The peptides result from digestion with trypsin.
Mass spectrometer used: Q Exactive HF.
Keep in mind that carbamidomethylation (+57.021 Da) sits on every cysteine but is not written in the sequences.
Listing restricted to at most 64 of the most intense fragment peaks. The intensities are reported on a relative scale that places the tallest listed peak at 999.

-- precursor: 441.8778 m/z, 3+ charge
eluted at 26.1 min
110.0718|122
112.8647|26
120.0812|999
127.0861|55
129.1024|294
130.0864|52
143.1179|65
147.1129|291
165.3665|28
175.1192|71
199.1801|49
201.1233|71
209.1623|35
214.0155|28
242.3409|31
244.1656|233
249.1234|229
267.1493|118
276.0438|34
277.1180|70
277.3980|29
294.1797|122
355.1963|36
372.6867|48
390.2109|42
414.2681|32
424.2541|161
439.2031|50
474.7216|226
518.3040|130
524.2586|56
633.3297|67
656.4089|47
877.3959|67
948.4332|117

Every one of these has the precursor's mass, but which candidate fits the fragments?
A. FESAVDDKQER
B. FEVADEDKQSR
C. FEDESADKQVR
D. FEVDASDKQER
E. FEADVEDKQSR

B; FEVADEDKQSR.

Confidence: confident, 99%
Ions assigned: 120.0812 -> F immonium, 249.1234 -> a2, 474.7216 -> y8 2+, 518.3040 -> y4, 948.4332 -> y8, 175.1192 -> y1, 277.1180 -> b2, 633.3297 -> y5, 877.3959 -> y7, 524.2586 -> y9 2+, 439.2031 -> y7 2+, 372.6867 -> y6-H2O 2+, 390.2109 -> y3